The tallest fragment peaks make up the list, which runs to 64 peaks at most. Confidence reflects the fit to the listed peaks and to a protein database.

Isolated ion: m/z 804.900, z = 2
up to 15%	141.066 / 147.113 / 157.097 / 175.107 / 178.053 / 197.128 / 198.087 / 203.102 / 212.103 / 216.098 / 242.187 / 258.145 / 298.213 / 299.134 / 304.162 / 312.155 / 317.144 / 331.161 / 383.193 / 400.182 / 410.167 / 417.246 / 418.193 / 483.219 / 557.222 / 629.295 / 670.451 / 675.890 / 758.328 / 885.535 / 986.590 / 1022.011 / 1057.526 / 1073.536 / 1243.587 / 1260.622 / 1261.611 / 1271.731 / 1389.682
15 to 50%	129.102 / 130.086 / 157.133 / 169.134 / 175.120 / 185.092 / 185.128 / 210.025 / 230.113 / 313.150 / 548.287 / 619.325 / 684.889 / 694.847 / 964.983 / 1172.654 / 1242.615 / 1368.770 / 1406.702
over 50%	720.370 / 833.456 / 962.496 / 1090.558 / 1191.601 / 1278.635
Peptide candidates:
- TTQSTQEITAMIER (prob. 99%)
Mods: none
Molecular formula: C65H113N19O26S
Calculated monoisotopic mass: 1607.7825 Da
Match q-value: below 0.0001
Source protein: Probable chemotaxis transducer (PA2573, Q9I0R3)
Location: 414-427
Protein's organism: Pseudomonas aeruginosa
Order taken from the database: none
Peak identities: 175.12 = y1, 304.16 = y2, 417.25 = y3, 548.29 = y4, 619.33 = y5, 720.37 = y6, 833.46 = y7, 962.50 = y8, 1090.56 = y9, 1191.60 = y10, 1278.64 = y11, 1406.70 = y12, 203.10 = b2, 331.16 = b3, 418.19 = b4, 1073.54 = y9-NH3, 1260.62 = y11-H2O, 1261.61 = y11-NH3, 694.85 = y12-H2O 2+, 185.09 = b2-H2O, 313.15 = b3-H2O, 400.18 = b4-H2O, 629.30 = b6-H2O, 758.33 = b7-H2O, 175.11 = a2, 198.09 = QS-H2O internal, 212.10 = TQ-H2O internal, 216.10 = QS internal, 230.11 = TQ internal, 299.13 = TQS-H2O internal, 317.14 = TQS internal
Likely also present: LKPVDATTNPSLLLK, charge 2, m/z 805.48; its peaks: 147.11 = y1, 242.19 = b2, 670.45 = y6, 885.54 = y8, 986.59 = y9, 1172.65 = y11, 1368.77 = y13

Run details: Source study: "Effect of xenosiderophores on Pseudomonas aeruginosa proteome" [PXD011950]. The sample is from Pseudomonas aeruginosa PAO1. Sample details: strain: PAO1; material: cell lysate; medium: iron-starvation medium. The protein sample was treated with trypsin for digestion. Spectra from Q Exactive.